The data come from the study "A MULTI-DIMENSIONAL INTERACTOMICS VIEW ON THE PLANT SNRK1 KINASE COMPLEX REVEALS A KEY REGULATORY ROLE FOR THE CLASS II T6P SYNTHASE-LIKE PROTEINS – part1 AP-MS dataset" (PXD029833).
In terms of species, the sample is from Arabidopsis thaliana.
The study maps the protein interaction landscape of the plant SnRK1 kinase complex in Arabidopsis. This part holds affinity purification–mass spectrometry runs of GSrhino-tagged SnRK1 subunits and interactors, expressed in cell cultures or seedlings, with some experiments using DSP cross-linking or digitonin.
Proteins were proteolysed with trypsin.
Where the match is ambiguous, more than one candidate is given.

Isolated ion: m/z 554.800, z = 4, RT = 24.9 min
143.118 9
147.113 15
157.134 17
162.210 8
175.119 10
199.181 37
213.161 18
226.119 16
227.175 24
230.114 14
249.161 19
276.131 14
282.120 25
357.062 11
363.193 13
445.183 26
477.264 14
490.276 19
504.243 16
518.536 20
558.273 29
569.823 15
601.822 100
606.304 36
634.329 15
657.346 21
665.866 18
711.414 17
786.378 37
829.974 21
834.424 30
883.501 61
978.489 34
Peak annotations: 147.11 y1, 363.19 y3, 606.30 y6, 601.82 y12(2+), 665.87 y13(2+), 477.26 y14(3+), 518.54 y19(4+), 282.12 b3, 445.18 b4, 558.27 b5, 657.35 b6, 786.38 b7, 213.16 internal IV, 226.12 internal PQ
Possible sequences:
- SGHYIVEVKPQGVSKGSVSEK isolated at M+1 [firm]
Molecular formula: C97H159N27O32 | Calculated monoisotopic mass: 2214.1644 Da | Matched intensity: 50% | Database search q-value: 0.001 | Measured neutral mass: 2215.171 Da (M+1 peak) | Order not fixed by the main ion series: S1-G2, P10-K15, G16-V18, S19-E20